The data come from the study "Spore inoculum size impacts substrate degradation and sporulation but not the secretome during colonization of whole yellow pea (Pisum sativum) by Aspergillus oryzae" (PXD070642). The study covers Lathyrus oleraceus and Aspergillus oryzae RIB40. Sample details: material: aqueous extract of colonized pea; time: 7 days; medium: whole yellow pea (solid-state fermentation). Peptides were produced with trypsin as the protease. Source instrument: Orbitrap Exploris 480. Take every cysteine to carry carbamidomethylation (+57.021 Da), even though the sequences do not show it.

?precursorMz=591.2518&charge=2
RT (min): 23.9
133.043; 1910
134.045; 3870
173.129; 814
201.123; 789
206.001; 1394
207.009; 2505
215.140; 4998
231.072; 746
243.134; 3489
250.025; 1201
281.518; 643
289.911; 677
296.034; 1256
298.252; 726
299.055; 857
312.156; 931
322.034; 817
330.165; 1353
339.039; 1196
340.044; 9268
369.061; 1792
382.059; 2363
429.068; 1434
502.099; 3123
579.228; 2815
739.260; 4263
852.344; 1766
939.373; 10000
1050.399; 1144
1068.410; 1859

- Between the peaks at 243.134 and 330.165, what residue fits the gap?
  Here the gap is 87.031, a match for serine (S) with its residue mass of 87.032.

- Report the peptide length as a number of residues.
  10 residues long.

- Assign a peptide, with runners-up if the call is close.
  IESLCSDDDK
Est. probability: 99%

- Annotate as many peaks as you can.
  939.373 is y8, 215.140 is a2, 739.260 is y6, 243.134 is b2, 579.228 is y5, 133.043 is imm. C(cam), 1068.410 is y9, 852.344 is y7, 330.165 is b3, 1050.399 is y9-H2O, 312.156 is b3-H2O, 173.129 is SL-CO internal, 201.123 is SL internal

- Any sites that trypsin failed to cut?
  None present.

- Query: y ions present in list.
  y5, y6, y7, y8 and y9.